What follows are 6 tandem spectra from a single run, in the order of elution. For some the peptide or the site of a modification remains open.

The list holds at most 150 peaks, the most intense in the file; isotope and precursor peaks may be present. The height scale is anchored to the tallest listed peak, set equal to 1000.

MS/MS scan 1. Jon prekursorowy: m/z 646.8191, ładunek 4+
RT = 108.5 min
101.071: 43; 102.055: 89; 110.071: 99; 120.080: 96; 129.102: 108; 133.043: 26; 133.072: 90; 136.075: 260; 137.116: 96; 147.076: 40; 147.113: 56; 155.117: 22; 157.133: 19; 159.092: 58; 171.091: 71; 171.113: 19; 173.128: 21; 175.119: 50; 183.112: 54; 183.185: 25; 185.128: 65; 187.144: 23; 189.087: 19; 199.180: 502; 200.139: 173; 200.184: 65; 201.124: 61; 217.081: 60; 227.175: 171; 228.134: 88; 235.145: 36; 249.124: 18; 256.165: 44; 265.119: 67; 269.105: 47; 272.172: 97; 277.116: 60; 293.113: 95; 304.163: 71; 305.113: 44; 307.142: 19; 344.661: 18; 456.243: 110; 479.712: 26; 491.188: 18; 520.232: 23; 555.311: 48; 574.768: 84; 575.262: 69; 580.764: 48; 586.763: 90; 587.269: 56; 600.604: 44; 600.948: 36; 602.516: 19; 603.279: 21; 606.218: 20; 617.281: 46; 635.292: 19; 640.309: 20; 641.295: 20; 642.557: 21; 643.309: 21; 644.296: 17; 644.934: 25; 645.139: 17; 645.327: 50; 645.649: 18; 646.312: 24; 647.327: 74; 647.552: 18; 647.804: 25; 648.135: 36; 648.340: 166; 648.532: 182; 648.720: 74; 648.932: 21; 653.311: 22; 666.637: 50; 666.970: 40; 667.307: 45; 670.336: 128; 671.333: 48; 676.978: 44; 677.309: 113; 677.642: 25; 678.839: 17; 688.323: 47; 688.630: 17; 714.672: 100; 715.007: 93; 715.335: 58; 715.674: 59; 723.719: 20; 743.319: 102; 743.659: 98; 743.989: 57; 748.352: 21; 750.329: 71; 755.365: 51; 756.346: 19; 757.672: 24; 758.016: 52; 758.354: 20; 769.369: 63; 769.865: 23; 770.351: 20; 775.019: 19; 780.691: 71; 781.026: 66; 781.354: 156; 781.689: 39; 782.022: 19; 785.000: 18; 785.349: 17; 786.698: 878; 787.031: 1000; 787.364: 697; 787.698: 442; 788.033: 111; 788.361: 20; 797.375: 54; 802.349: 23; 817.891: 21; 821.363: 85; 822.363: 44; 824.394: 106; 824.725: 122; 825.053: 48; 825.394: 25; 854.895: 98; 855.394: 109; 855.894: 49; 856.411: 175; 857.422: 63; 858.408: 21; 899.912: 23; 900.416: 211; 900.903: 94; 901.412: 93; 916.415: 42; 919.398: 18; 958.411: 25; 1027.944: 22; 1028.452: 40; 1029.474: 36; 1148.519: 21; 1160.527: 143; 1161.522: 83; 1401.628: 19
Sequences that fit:
* IISEIN[+0.9840]RLQQEATEHATESEER (confidence 0.40)
* IISEINRLQQ[+0.9840]EATEHATESEER (confidence 0.20)
* IISEINRLQ[+0.9840]QEATEHATESEER (confidence 0.20)
* IISEINRLQQEATEHATESEER isolated at M+1 (confidence 0.05)
Species: Homo sapiens
Annotation (best match): Imm-Q (101.071); Imm-E (102.055); Imm-H (110.071); y(1) (175.119); a(2) (199.180); a(2) iso1 (200.184); b(2) (227.175); y(2) (304.163); y(8)^2+ (479.712); y(4) (520.232); precursor-NH3^4+ (642.557); y(17)^3+ (676.978); y(18)^3+ (714.672); y(18)^3+ iso1 (715.007); y(18)^3+ iso2 (715.335); y(18)^3+ iso3 (715.674); y(6) (750.329); y(20)^3+ (786.698); y(20)^3+ iso1 (787.031); y(20)^3+ iso2 (787.364); y(20)^3+ iso3 (787.698); y(7) (821.363); y(7) iso1 (822.363); y(21)^3+ (824.394); y(21)^3+ iso1 (824.725); y(21)^3+ iso2 (825.053); y(21)^3+ iso3 (825.394); y(8) (958.411)

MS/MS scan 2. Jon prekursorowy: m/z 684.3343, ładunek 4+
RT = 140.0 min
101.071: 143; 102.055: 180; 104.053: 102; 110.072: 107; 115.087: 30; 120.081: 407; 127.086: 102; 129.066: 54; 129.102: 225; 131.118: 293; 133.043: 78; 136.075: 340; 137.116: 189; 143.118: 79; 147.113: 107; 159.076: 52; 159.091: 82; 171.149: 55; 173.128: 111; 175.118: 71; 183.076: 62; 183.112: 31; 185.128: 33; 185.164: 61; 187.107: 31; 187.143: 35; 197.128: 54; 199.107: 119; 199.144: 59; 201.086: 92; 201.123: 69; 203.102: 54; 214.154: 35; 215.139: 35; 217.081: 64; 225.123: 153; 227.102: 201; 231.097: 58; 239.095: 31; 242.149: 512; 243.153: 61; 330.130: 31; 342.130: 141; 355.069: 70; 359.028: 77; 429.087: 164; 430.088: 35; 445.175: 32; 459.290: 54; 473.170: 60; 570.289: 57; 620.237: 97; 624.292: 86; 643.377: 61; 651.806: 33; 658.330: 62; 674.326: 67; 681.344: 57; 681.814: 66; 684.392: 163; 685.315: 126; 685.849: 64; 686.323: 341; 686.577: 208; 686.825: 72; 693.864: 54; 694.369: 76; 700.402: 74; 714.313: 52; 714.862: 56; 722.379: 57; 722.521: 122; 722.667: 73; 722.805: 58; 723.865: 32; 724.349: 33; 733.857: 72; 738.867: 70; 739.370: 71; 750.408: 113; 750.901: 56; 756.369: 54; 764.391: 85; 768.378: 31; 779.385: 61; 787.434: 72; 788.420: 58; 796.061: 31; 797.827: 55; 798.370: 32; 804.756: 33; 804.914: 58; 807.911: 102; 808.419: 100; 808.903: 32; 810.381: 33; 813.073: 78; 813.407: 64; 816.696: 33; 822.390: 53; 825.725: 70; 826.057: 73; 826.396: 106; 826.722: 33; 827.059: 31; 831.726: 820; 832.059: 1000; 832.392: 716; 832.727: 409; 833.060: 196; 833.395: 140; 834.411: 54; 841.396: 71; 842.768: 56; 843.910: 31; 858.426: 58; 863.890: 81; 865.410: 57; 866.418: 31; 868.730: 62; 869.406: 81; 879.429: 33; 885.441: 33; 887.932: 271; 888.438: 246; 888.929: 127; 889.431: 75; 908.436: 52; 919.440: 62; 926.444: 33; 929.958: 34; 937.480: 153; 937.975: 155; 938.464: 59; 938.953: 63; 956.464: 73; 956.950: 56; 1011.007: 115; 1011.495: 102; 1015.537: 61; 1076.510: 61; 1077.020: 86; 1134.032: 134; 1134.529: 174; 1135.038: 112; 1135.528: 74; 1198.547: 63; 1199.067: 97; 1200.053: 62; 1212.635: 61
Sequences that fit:
* IQPEDMFVC[+57.0215]DINEKDISGPSPSKK (confidence 0.99)
Modifications: carbamidomethylation on C9; Species: Homo sapiens
Annotation: Imm-Q (101.071); Imm-E (102.055); Imm-M (104.053); Imm-F (120.081); y(1)-H2O (129.102); Imm-C(cam) (133.043); y(1) (147.113); a(2) (214.154); b(2)-NH3 (225.123); b(2) (242.149); b(2) iso1 (243.153); PED internal (342.130); y(4) (459.290); PEDM internal (473.170); PEDMF internal (620.237); y(6) (643.377); y(18)^3+ (674.326); y(13)^2+ (693.864); y(13)^2+ iso1 (694.369); y(7) (700.402); b(6) (714.313); y(14)^2+ (750.408); y(20)^3+ (756.369); y(8) (787.434); y(15)^2+ (807.911); y(15)^2+ iso1 (808.419); y(22)^3+ (831.726); y(22)^3+ iso1 (832.059); y(22)^3+ iso2 (832.392); y(22)^3+ iso3 (832.727); y(16)-NH3^2+ (879.429); y(16)^2+ (887.932); y(16)^2+ iso1 (888.438); y(17)^2+ (937.480); y(17)^2+ iso1 (937.975); y(18)^2+ (1011.007); y(10) (1015.537); y(19)^2+ (1076.510); y(19)^2+ iso1 (1077.020); y(20)^2+ (1134.032); y(20)^2+ iso1 (1134.529); y(20)^2+ iso2 (1135.038); y(21)^2+ (1198.547)

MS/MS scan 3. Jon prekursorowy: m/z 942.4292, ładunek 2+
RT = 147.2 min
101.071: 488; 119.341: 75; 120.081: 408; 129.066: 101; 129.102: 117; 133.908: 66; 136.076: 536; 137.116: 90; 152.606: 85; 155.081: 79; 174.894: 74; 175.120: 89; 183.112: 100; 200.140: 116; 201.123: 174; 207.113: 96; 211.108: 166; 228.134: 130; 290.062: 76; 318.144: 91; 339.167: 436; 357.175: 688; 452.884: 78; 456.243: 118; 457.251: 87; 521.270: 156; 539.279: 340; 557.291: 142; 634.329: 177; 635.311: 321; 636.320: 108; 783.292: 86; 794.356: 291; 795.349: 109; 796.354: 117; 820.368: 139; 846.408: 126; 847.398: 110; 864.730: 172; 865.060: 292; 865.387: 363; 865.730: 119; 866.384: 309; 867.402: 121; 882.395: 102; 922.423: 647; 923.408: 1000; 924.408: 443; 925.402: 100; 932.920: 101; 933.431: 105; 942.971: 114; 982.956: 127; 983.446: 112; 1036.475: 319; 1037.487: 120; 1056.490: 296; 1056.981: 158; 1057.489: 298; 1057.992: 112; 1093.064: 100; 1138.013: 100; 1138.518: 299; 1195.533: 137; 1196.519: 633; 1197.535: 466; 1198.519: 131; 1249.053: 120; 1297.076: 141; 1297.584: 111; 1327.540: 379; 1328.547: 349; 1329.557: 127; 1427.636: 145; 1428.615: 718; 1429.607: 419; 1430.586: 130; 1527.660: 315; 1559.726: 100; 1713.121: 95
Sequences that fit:
* EVQVTMC[+57.0215]IGAC[+57.0215]PSQ[+0.9840]FR (confidence 0.99)
Modifications: carbamidomethylation on C7, carbamidomethylation on C11 and deamidation on Q14; Species: Homo sapiens
Annotation: Imm-Q (101.071); Imm-F (120.081); GA internal (129.066); y(1) (175.120); VQ-CO internal (200.140); a(2) (201.123); b(2)-H2O (211.108); VQ internal (228.134); b(3)-H2O (339.167); b(3) (357.175); b(4) (456.243); b(5)-H2O (539.279); b(5) (557.291); y(5) (635.311); y(5) iso1 (636.320); y(6) (795.349); y(8) (923.408); y(8) iso1 (924.408); y(9) (1036.475); y(9) iso1 (1037.487); y(10) (1196.519); y(11) (1327.540); y(11) iso1 (1328.547); y(11) iso2 (1329.557); y(12) (1428.615); y(12) iso1 (1429.607); y(13) (1527.660)

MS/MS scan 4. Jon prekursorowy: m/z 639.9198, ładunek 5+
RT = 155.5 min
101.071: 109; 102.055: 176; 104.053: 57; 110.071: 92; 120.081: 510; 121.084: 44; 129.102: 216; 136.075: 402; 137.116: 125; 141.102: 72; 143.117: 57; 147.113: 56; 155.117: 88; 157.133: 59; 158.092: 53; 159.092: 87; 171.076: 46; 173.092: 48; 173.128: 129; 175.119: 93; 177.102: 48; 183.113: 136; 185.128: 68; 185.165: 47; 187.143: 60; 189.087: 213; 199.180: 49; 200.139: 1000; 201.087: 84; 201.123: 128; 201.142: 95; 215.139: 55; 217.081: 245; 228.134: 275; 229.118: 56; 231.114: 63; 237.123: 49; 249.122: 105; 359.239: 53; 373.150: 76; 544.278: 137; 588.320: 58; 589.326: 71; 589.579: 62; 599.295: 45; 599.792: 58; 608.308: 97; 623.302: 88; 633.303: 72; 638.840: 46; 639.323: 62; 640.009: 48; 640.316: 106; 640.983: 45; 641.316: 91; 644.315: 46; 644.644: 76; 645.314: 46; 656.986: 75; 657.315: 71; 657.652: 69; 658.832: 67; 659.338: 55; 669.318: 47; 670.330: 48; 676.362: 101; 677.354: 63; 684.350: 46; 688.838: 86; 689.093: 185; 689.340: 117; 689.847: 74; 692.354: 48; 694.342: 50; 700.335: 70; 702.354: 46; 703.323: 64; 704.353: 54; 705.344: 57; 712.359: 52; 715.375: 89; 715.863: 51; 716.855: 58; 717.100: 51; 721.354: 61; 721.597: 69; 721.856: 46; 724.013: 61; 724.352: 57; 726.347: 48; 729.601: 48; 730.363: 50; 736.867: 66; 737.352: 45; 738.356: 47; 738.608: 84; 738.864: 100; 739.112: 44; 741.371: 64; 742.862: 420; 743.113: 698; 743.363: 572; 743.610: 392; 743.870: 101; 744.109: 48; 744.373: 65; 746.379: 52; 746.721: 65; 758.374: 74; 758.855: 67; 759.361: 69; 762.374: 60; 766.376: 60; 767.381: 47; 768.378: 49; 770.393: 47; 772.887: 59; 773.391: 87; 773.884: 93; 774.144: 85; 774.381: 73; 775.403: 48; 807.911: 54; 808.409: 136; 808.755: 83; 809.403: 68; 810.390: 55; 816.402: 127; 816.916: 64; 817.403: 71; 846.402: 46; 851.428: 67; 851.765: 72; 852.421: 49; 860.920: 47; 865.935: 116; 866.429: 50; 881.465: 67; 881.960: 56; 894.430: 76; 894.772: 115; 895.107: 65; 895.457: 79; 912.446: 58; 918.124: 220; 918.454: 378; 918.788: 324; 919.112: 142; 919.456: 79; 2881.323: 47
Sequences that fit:
* NISEAEEWYKSKVSDLTQAANKN[+0.9840]NDALR (confidence 0.45)
* NISEAEEWYKSKVSDLTQAAN[+0.9840]KNNDALR (confidence 0.40)
* NISEAEEWYKSKVSDLTQAANKNN[+0.9840]DALR (confidence 0.15)
Species: Homo sapiens
Annotation (best match): Imm-Q (101.071); Imm-E (102.055); Imm-Y (136.075); y(1)-NH3 (158.092); Imm-W (159.092); y(1) (175.119); a(2) (200.139); a(2) iso1 (201.142); b(2) (228.134); y(3) (359.239); y(10)^2+ (544.278); y(11)-H2O^2+ (599.295); y(11)-NH3^2+ (599.792); y(11)^2+ (608.308); y(12)^2+ (658.832); y(12)^2+ iso1 (659.338); y(13)^2+ (715.375); y(20)^3+ (746.379); y(14)^2+ (772.887); y(14)^2+ iso1 (773.391); b(13)-H2O^2+ (773.884); b(13)-H2O^2+ iso1 (774.381); y(21)^3+ (808.409); y(15)^2+ (816.402); y(22)^3+ (851.428); y(22)^3+ iso1 (851.765); y(16)^2+ (865.935); y(16)^2+ iso1 (866.429); y(24)^3+ (918.124); y(24)^3+ iso1 (918.454); y(24)^3+ iso2 (918.788)

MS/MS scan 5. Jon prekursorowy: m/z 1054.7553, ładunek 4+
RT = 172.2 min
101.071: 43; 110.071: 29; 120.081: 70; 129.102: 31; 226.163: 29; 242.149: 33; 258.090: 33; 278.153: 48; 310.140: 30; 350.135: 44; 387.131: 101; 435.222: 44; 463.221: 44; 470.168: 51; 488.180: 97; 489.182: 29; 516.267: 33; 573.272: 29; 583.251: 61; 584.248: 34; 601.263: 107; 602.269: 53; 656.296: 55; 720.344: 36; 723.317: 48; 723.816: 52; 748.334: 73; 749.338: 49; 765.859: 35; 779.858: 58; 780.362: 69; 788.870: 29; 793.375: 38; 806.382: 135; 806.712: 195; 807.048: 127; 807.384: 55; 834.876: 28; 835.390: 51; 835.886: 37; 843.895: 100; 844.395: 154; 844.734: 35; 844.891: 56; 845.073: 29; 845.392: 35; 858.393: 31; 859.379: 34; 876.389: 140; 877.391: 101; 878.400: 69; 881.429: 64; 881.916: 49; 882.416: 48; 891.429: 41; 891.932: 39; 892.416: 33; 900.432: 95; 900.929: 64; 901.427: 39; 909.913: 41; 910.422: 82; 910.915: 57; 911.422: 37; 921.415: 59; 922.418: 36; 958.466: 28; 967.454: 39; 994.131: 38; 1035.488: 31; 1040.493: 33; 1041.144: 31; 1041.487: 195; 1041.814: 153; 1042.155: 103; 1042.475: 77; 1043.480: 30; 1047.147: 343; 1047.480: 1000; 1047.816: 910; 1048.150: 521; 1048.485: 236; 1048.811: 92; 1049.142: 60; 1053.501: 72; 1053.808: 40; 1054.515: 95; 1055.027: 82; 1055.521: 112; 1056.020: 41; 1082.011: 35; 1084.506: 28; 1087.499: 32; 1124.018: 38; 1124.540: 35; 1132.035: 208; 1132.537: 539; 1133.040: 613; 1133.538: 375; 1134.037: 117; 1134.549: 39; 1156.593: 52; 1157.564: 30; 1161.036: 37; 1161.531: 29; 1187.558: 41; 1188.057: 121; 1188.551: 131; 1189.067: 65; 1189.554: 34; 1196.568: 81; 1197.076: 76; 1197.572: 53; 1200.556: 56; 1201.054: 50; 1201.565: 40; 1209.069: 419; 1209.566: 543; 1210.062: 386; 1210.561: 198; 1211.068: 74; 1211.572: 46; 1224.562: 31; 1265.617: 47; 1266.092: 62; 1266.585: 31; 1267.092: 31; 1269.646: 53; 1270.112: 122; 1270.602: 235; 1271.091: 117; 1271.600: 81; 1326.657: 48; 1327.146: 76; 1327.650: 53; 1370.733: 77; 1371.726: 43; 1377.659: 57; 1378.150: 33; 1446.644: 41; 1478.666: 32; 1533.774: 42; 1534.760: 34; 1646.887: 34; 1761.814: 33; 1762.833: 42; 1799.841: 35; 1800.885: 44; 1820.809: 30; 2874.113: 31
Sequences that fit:
* TPFVTHPGYDTGN[+0.9840]GIQLPGTSGQQPSVGQQMIFEEHGFR (confidence 0.90)
Modifications: deamidation on N13; Species: Homo sapiens
Annotation: Imm-Q (101.071); Imm-H (110.071); Imm-F (120.081); y(4) (516.267); b(14)^2+ (723.317); b(14)^2+ iso1 (723.816); b(15)^2+ (779.858); y(13)-H2O^2+ (780.362); y(22)^3+ (806.382); y(22)^3+ iso1 (806.712); y(22)^3+ iso2 (807.048); y(22)^3+ iso3 (807.384); b(16)-H2O^2+ (834.876); b(16)-NH3^2+ (835.390); b(16)-NH3^2+ iso1 (835.886); b(16)^2+ (843.895); b(16)^2+ iso1 (844.395); b(16)^2+ iso2 (844.891); b(16)^2+ iso3 (845.392); y(15)^2+ (881.429); b(17)-H2O^2+ (891.429); b(17)-H2O^2+ iso1 (891.932); b(17)^2+ (900.432); b(17)^2+ iso1 (900.929); b(17)^2+ iso2 (901.427); y(7) (921.415); y(7) iso1 (922.418); y(20)^2+ (1132.035); y(20)^2+ iso1 (1132.537); y(20)^2+ iso2 (1133.040); y(20)^2+ iso3 (1133.538); y(22)-NH3^2+ (1200.556); y(22)-NH3^2+ iso1 (1201.054); y(22)-NH3^2+ iso2 (1201.565); y(22)^2+ (1209.069); y(22)^2+ iso1 (1209.566); y(22)^2+ iso2 (1210.062); y(22)^2+ iso3 (1210.561); y(23)^2+ (1265.617); y(25)-NH3^2+ (1377.659); y(25)-NH3^2+ iso1 (1378.150); y(12) (1478.666); y(15) (1761.814); b(17) (1799.841)

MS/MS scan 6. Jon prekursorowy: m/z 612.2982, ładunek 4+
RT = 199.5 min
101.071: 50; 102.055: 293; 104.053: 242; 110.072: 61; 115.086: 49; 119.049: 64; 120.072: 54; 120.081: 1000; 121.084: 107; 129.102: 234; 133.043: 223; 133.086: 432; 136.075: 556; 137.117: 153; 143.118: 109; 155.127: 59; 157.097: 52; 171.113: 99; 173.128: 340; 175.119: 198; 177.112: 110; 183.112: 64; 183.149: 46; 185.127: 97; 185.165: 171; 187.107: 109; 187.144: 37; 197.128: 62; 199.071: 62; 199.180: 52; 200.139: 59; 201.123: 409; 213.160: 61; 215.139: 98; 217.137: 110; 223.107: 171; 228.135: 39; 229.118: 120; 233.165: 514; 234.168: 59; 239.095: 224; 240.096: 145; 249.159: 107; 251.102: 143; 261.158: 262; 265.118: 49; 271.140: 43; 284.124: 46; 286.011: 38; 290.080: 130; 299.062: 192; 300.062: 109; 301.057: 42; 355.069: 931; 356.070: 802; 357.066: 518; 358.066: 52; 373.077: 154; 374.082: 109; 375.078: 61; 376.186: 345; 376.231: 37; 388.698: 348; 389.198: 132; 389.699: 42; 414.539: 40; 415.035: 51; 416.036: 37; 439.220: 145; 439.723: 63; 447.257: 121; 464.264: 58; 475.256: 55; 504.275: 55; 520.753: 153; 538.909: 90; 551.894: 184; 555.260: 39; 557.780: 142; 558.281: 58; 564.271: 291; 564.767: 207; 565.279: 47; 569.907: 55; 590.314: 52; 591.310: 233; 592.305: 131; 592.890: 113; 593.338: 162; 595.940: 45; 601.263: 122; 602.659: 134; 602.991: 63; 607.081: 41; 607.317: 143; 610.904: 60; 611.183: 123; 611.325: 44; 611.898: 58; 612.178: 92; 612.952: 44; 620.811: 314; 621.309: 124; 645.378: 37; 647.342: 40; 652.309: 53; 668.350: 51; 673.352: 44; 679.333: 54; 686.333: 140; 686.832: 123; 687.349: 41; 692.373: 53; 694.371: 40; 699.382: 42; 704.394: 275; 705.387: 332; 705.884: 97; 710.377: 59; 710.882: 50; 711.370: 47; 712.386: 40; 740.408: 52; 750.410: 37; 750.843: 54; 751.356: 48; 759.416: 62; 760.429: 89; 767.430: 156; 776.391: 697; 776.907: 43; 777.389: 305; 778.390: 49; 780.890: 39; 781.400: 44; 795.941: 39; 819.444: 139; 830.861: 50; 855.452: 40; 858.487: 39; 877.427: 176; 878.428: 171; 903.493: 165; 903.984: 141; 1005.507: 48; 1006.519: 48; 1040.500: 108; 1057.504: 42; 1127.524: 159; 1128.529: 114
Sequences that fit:
* FIDVPTLC[+57.0215]EMLSYTPSSSKDR (confidence 0.99)
Modifications: carbamidomethylation on C8; Species: Homo sapiens
Annotation: Imm-E (102.055); Imm-M (104.053); Imm-F (120.081); Imm-F iso1 (121.084); Imm-C(cam) (133.043); Imm-Y (136.075); y(1) (175.119); a(2) (233.165); a(2) iso1 (234.168); b(2) (261.158); b(3) (376.186); y(7)^2+ (388.698); y(7)^2+ iso1 (389.198); y(7)^2+ iso2 (389.699); y(8)^2+ (439.220); y(8)^2+ iso1 (439.723); a(4) (447.257); b(4) (475.256); y(9)^2+ (520.753); y(10)-H2O^2+ (555.260); y(10)^2+ (564.271); y(5) (592.305); PTLC[+57.0215]E internal (601.263); y(11)^2+ (620.811); y(11)^2+ iso1 (621.309); b(6) (673.352); y(6) (679.333); y(12)^2+ (686.333); y(12)^2+ iso1 (686.832); y(13)^2+ (750.843); y(7) (776.391); y(7) iso1 (777.389); y(7) iso2 (778.390); y(14)^2+ (830.861); y(8) (877.427); y(8) iso1 (878.428); y(9) (1040.500); b(9)-H2O (1057.504); y(10) (1127.524); y(10) iso1 (1128.529)

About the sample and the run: Material from Homo sapiens was analysed. Experimental condition: material: prostate tissue (FFPE radical prostatectomy); extract: whole cell protein extract, SAX fractionated; method: Super-SILAC spike-in reference, Q Exactive. The digestion used trypsin. The peptide ions were fragmented by HCD.